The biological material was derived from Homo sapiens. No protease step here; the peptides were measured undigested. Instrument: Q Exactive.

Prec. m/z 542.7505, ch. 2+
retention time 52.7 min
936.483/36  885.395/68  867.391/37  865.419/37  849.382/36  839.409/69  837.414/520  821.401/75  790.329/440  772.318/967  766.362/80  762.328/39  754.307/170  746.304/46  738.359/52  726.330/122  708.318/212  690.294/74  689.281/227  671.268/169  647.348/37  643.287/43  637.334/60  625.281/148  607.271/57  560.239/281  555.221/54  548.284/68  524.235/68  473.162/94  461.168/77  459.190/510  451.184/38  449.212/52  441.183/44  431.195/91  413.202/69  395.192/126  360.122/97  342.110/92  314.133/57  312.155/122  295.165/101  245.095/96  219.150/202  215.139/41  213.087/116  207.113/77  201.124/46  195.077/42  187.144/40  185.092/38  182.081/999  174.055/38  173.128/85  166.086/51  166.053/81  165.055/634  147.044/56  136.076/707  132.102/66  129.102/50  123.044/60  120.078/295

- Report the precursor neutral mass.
  1083.486 Da, i.e. (m/z − 1.00728) × 2.

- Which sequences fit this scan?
  M[Oxidation]PDVTETLY
Confidence: high, 99%

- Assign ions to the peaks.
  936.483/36[?]  885.395/68[b8-H2O]  867.391/37[?]  865.419/37[?]  849.382/36[?]  839.409/69[b8-CH4SO]  837.414/520[?]  821.401/75[?]  790.329/440[b7]  772.318/967[b7-H2O]  766.362/80[?]  762.328/39[a7]  754.307/170[?]  746.304/46[?]  738.359/52[?]  726.330/122[b7-CH4SO]  708.318/212[?]  690.294/74[?]  689.281/227[b6]  671.268/169[b6-H2O]  647.348/37[?]  643.287/43[?]  637.334/60[?]  625.281/148[b6-CH4SO]  607.271/57[?]  560.239/281[b5]  555.221/54[?]  548.284/68[?]  524.235/68[?]  473.162/94[?]  461.168/77[?]  459.190/510[b4]  451.184/38[?]  449.212/52[?]  441.183/44[b4-H2O]  431.195/91[a4]  413.202/69[internal PDVT]  395.192/126[b4-CH4SO]  360.122/97[b3]  342.110/92[b3-H2O]  314.133/57[?]  312.155/122[internal PDV]  295.165/101[y2]  245.095/96[b2]  219.150/202[?]  215.139/41[internal TL]  213.087/116[internal PD]  207.113/77[?]  201.124/46[internal VT]  195.077/42[?]  187.144/40[internal TL-CO]  185.092/38[internal PD-CO]  182.081/999[y1]  174.055/38[?]  173.128/85[internal VT-CO]  166.086/51[?]  166.053/81[?]  165.055/634[?]  147.044/56[?]  136.076/707[imm(Y)]  132.102/66[?]  129.102/50[?]  123.044/60[?]  120.078/295[?]